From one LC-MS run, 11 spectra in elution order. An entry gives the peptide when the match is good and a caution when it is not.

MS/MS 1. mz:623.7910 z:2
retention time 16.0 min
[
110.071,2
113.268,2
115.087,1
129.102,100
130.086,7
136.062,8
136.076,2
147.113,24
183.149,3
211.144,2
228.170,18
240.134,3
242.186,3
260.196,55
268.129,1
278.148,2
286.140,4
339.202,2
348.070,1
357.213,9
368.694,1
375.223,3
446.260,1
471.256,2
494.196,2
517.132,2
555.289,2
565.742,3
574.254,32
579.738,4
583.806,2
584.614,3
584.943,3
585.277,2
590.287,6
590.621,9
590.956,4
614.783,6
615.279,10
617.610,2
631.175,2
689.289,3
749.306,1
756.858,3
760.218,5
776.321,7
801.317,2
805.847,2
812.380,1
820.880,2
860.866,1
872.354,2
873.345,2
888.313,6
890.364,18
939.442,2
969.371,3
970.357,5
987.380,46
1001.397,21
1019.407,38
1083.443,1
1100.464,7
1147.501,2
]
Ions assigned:
mz,ion
129.10,y1-H2O
260.20,y2
987.38,b8
1019.41,y8
574.25,y9 2+
147.11,y1
1001.40,y8-H2O
890.36,y7
228.17,b2
615.28,precursor-NH3 2+
357.21,b3
1100.46,b9
130.09,y1-NH3
776.32,y6
614.78,precursor-H2O 2+
970.36,b8-NH3
689.29,y5
565.74,y9-NH3 2+
242.19,y2-H2O
969.37,b8-H2O
375.22,y3
136.08,immonium Y
211.14,b2-NH3
471.26,b4
873.35,y7-NH3
801.32,b6
494.20,b8 2+
1147.50,y9
339.20,b3-H2O
872.35,b7
517.13,SY[+79.9663]AD internal
1083.44,b9-NH3
446.26,y4
Assignment: VKENSY[+79.9663]ADIK
Assignment confidence: 0.99
Runners-up: none

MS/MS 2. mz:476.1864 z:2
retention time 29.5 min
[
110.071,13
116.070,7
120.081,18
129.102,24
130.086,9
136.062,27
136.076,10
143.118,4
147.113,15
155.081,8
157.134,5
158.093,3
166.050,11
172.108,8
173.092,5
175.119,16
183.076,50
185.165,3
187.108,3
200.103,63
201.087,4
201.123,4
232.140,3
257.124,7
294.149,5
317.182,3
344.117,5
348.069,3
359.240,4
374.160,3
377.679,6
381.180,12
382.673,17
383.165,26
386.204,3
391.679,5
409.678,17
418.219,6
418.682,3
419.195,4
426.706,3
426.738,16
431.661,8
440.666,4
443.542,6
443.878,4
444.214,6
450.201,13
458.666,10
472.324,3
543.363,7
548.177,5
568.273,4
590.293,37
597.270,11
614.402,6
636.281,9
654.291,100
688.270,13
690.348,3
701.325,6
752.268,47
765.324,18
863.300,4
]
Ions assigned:
mz,ion
654.29,y6-H3PO4
200.10,b2
183.08,b2-NH3
752.27,y6
129.10,y1-H2O
120.08,immonium F
147.11,y1
688.27,y6-CH4SO
450.20,y4-H3PO4
381.18,y3
597.27,y5-H3PO4
130.09,y1-NH3
431.66,y7-H2O 2+
172.11,a2
257.12,b3
391.68,y7-H3PO4 2+
548.18,y4
294.15,y2
440.67,y7 2+
863.30,y7-NH3
317.18,y3-CH4SO
Assignment: AQGFS[+79.9663]SM[+15.9949]K
Assignment confidence: 0.95
Runners-up: none

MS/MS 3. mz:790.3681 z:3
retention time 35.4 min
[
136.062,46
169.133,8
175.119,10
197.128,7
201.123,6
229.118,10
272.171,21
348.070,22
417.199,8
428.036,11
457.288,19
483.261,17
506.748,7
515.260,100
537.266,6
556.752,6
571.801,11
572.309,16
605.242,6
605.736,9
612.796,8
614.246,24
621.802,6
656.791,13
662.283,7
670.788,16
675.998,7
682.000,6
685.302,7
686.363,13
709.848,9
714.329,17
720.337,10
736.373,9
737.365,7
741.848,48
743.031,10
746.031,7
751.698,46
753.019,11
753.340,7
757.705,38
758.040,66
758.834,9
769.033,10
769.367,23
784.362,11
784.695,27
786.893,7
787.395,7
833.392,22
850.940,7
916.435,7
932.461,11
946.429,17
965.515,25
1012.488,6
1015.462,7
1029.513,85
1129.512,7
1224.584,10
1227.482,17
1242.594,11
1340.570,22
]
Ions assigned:
mz,ion
515.26,y9 2+
1029.51,y9
758.04,precursor-H3PO4 3+ iso1
757.71,precursor-H3PO4 3+
784.70,precursor-NH3 3+
965.52,y9-CH4SO
614.25,b12 2+
769.37,precursor-CH4SO 3+ iso1
833.39,y7
1340.57,b13
272.17,y2
457.29,y4
483.26,y9-CH4SO 2+
1227.48,b12
714.33,y20 3+
572.31,y5
670.79,b13 2+
686.36,y6
571.80,y10 2+
932.46,y8
784.36,precursor-H2O 3+
1242.59,b13-H3PO4
175.12,y1
769.03,precursor-CH4SO 3+
229.12,b2
605.74,b12-NH3 2+
736.37,y14 2+
169.13,PV-CO internal
417.20,y7 2+
787.40,y15 2+ iso1
197.13,PV internal
850.94,y16 2+
506.75,y9-NH3 2+
1015.46,b11-H3PO4
1129.51,b12-H3PO4
786.89,y15 2+
621.80,b13-H3PO4 2+
1012.49,y9-NH3
201.12,a2
605.24,b12-H2O 2+
Assignment: LDGT[+79.9663]SDKTGTGNLPVM[+15.9949]NDGKPR
Assignment confidence: 0.50
Runners-up: LDGTS[+79.9663]DKTGTGNLPVM[+15.9949]NDGKPR (0.45)
The doubt is over which residue is modified.

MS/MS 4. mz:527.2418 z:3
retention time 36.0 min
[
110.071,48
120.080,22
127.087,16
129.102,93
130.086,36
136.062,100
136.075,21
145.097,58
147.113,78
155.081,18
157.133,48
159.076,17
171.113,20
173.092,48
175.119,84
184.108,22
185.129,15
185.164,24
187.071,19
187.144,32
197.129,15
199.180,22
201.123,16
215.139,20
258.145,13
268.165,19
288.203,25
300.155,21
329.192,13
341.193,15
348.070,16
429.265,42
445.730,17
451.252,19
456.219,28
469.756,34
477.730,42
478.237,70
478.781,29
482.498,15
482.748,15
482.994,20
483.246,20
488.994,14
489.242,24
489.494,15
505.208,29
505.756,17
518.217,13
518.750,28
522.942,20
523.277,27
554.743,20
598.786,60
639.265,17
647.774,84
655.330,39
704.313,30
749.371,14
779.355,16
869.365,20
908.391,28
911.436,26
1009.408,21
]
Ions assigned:
mz,ion
175.12,y1
647.77,y11 2+
598.79,y11-H3PO4 2+
145.10,a2
110.07,immonium H
173.09,b2
655.33,y12-H3PO4 2+
704.31,y12 2+
505.21,y8 2+
456.22,y8-H3PO4 2+
911.44,y8-H3PO4
288.20,y2
1009.41,y8
300.16,LGE internal
554.74,y9 2+
268.17,b3-H2O
155.08,b2-H2O
505.76,y9-H3PO4 2+
639.27,y11-NH3 2+
Assignment: ATLGEVSNS[+79.9663]EHSLR
Assignment confidence: 0.35
Runners-up: ATLGEVSNSEHS[+79.9663]LR (0.30); ATLGEVS[+79.9663]NSEHSLR (0.25)
The doubt is over which residue is modified.

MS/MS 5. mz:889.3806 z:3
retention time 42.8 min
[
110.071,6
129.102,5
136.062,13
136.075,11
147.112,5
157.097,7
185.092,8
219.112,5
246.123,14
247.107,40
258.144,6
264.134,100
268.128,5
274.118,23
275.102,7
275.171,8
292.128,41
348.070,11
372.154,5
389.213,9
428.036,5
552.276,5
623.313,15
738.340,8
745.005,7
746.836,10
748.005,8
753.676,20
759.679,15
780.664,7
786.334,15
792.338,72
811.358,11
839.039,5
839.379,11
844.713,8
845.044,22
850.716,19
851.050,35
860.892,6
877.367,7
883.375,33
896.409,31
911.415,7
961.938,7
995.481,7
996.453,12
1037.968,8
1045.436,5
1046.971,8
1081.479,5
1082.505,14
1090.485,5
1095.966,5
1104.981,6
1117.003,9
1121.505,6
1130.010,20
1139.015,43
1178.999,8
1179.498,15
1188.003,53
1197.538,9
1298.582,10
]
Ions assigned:
mz,ion
264.13,a2
792.34,y22 3+
1188.00,y22 2+
1139.02,y22-H3PO4 2+
292.13,b2
883.38,precursor-H2O 3+
896.41,y8
274.12,b2-H2O
1179.50,y22-NH3 2+
623.31,y5
1082.51,y10
996.45,y19-H3PO4 2+
136.08,immonium Y
811.36,y15 2+
746.84,y14 2+
1298.58,y12
1197.54,y11
389.21,y3
1046.97,y20-H3PO4 2+
738.34,y6
185.09,PS internal
275.17,y2
1179.00,y22-H2O 2+
961.94,y18 2+
911.42,y17 2+
275.10,b2-NH3
157.10,VG internal
995.48,y9
258.14,y2-NH3
860.89,y16 2+
110.07,immonium H
552.28,y4
147.11,y1
372.15,b3-NH3
129.10,y1-H2O
268.13,y4-NH3 2+
1095.97,y20 2+
Assignment: QYPSTS[+79.9663]TTVEGHTDSVGTDAYNQK
Assignment confidence: 0.75
Runners-up: QYPST[+79.9663]STTVEGHTDSVGTDAYNQK (0.15); QYPSTST[+79.9663]TVEGHTDSVGTDAYNQK (0.05)
The doubt is over which residue is modified.

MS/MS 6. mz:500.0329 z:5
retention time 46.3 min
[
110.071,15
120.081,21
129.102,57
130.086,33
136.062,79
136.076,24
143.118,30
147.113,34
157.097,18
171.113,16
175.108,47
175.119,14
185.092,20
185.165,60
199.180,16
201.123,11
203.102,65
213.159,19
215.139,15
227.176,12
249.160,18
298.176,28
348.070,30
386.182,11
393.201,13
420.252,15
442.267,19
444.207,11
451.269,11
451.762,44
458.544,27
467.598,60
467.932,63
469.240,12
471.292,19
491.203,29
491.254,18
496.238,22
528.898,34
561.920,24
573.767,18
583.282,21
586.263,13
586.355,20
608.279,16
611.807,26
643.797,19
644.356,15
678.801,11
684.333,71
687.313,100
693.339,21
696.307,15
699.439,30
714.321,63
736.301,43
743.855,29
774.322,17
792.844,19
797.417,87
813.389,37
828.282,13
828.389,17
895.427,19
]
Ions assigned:
mz,ion
687.31,y13-H3PO4 2+
714.32,b7
129.10,y1-H2O
736.30,y13 2+
813.39,b8
147.11,y1
528.90,y14 3+
130.09,y1-NH3
491.20,y13 3+
743.86,y14-H3PO4 2+
561.92,y15 3+
496.24,y9-H2O 2+
120.08,immonium F
792.84,y14 2+
643.80,y12-H3PO4 2+
895.43,y8
573.77,y10 2+
608.28,y11-H3PO4 2+
110.07,immonium H
696.31,b7-H2O
586.26,b5
386.18,b3
Assignment: TFHAEAGVVISAS[+79.9663]HNPHDDNGIK
Assignment confidence: 0.98
Runners-up: none

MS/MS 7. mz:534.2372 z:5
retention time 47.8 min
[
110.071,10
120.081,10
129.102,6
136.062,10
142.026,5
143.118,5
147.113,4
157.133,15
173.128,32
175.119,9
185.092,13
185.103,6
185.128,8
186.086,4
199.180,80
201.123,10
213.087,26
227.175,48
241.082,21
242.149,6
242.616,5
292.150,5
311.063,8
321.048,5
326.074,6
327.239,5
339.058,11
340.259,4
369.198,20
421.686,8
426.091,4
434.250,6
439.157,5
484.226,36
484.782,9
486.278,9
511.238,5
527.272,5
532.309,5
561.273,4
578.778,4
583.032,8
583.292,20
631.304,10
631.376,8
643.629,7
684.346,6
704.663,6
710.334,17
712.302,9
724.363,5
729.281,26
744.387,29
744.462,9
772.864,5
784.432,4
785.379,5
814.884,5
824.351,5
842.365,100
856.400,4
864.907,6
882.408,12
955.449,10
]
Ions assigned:
mz,ion
484.23,y4
241.08,b2-H3PO4
583.29,y5
369.20,y3
710.33,y19 3+
339.06,b2
120.08,immonium F
110.07,immonium H
175.12,y1
311.06,a2
643.63,y17 3+
684.35,y6
185.10,y3 2+
292.15,y5 2+
321.05,b2-H2O
242.62,y4 2+
426.09,b3
Assignment: [+42.0106]-S[+79.9663]ESLSIHHDVGGHQFETTVDGHR
Assignment confidence: 0.85
Runners-up: anything else (0.15)

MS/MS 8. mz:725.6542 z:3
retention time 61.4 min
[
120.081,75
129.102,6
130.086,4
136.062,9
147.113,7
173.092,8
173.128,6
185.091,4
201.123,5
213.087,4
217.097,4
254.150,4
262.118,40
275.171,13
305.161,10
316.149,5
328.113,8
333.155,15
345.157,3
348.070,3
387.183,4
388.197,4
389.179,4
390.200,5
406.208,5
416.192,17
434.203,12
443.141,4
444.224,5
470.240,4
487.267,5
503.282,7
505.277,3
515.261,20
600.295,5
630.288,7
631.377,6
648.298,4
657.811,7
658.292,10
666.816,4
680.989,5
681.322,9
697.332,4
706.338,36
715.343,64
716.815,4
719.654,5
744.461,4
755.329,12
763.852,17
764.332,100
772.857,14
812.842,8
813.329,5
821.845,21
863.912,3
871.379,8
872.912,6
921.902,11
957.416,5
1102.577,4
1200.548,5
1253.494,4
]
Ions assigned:
mz,ion
764.33,y14 2+
120.08,immonium F
715.34,y14-H3PO4 2+
262.12,b3
821.85,y15 2+
515.26,b6-H2O
416.19,b5-H2O
333.16,b4
772.86,y15-H3PO4 2+
275.17,y3
755.33,y14-H2O 2+
434.20,b5
921.90,y17 2+
658.29,y12 2+
305.16,a4
812.84,y15-H2O 2+
173.09,AT internal
328.11,DPD internal
871.38,y16 2+
630.29,b7-H2O
147.11,y1
503.28,y5
872.91,y17-H3PO4 2+
129.10,y1-H2O
631.38,y6
719.65,precursor-H2O 3+
390.20,y4
316.15,TVD internal
813.33,y15-NH3 2+
1200.55,y11
201.12,y2-NH3
406.21,a5
957.42,y18 2+
185.09,DP-CO internal
744.46,y7
130.09,y1-NH3
1102.58,y11-H3PO4
666.82,y13-H3PO4 2+
213.09,DP internal
648.30,b7
443.14,DPDD internal
Assignment: GGFATVDPDDSSS[+79.9663]DIKLDGAK
Assignment confidence: 0.45
Runners-up: GGFATVDPDDSS[+79.9663]SDIKLDGAK (0.35); GGFATVDPDDS[+79.9663]SSDIKLDGAK (0.20)
The doubt is over which residue is modified.

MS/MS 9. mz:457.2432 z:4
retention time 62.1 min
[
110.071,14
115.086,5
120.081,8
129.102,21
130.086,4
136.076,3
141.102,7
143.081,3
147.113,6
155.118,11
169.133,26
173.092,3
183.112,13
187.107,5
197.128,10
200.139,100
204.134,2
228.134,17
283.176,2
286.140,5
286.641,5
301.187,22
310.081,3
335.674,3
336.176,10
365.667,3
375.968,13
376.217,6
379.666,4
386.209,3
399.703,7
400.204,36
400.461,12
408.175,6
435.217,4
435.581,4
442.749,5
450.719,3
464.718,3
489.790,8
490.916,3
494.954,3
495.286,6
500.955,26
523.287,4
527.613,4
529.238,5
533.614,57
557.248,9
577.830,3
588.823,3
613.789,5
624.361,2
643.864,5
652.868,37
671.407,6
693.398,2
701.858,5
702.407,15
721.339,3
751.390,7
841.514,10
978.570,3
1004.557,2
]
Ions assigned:
mz,ion
200.14,a2
533.61,y15 3+
652.87,y13-H3PO4 2+
169.13,PV-CO internal
301.19,y3
129.10,y1-H2O
228.13,b2
702.41,y14-H3PO4 2+
110.07,immonium H
400.46,y15 4+
197.13,PV internal
841.51,y8
489.79,y9 2+
751.39,y14 2+
671.41,y6
147.11,y1
187.11,y2-NH3
701.86,y13 2+
130.09,y1-NH3
978.57,y9
283.18,y3-H2O
624.36,y12-H3PO4 2+
204.13,y2
Assignment: NIPVGS[+79.9663]TVHGIELKPGK
Assignment confidence: 0.65
Runners-up: NIPVGST[+79.9663]VHGIELKPGK (0.35)
The doubt is over which residue is modified.

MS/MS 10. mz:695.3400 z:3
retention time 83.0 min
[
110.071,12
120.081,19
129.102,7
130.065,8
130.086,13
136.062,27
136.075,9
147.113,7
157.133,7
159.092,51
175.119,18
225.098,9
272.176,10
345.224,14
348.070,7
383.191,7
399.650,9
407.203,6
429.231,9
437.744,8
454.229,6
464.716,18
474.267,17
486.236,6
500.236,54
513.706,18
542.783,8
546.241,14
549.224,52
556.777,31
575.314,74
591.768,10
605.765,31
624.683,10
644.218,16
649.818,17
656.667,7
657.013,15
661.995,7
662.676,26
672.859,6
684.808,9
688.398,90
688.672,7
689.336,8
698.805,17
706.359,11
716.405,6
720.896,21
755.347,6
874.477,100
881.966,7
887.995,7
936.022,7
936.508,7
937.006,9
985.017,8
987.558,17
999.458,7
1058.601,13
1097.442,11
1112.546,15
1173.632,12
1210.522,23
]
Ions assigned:
mz,ion
874.48,y7
688.40,y6
575.31,y5
500.24,b10-H3PO4 2+
549.22,b10 2+
159.09,immonium W
605.77,b11 2+
556.78,b11-H3PO4 2+
662.68,precursor-H3PO4 3+
1210.52,b11
720.90,y13 2+
175.12,y1
464.72,b9-H3PO4 2+
513.71,b9 2+
987.56,y8
698.81,b12 2+
649.82,b12-H3PO4 2+
474.27,y4
644.22,b5
1112.55,b11-H3PO4
546.24,b5-H3PO4
345.22,y3
1058.60,y9
110.07,immonium H
1173.63,y10
706.36,b13-H3PO4 2+
1097.44,b10
399.65,b7 2+
225.10,b2
429.23,y7-NH3 2+
437.74,y7 2+
689.34,precursor-H2O 3+
383.19,PGLD internal
999.46,b10-H3PO4
755.35,b13 2+
407.20,b8-H3PO4 2+
454.23,PGLDA internal
486.24,DALW internal
Assignment: SHT[+79.9663]THPGLDALWLTEAVR
Assignment confidence: 0.60
Runners-up: SHTT[+79.9663]HPGLDALWLTEAVR (0.30); S[+79.9663]HTTHPGLDALWLTEAVR (0.05)
The doubt is over which residue is modified.

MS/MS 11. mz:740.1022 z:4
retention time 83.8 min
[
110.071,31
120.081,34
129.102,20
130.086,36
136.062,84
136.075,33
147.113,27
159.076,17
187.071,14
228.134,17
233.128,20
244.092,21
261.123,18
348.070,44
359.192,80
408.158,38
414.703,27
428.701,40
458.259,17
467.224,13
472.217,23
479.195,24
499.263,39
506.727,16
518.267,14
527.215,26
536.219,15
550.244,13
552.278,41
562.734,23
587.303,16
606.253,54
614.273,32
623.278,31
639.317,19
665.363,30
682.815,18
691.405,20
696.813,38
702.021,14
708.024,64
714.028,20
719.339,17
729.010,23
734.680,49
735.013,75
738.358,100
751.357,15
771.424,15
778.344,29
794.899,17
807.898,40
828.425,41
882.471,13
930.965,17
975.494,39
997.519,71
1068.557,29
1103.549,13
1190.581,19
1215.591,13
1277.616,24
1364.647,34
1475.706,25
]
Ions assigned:
mz,ion
738.36,y13 2+
359.19,y3
997.52,y9
499.26,y9 2+
408.16,PYM[+15.9949] internal
130.09,y1-NH3
136.08,immonium Y
1068.56,y10
147.11,y1
1475.71,y13
479.20,PYM[+15.9949]A internal
129.10,y1-H2O
458.26,y4
228.13,AVG internal
794.90,y14 2+
587.30,y5
771.42,y7
1215.59,y11
Assignment: GGSS[+79.9663]TLTASQTAVGALPYM[+15.9949]APEAIEVPDK
Assignment confidence: 0.30
Runners-up: GGSST[+79.9663]LTASQTAVGALPYM[+15.9949]APEAIEVPDK (0.20); GGS[+79.9663]STLTASQTAVGALPYM[+15.9949]APEAIEVPDK (0.15); GGSSTLT[+79.9663]ASQTAVGALPYM[+15.9949]APEAIEVPDK (0.10); anything else (0.25)
The doubt is over which residue is modified.

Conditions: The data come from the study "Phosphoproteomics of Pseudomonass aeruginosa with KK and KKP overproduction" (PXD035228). In terms of species, the sample is from Pseudomonas aeruginosa PAO1. The proteins had been digested by trypsin. Instrument: Q Exactive HF, HCD.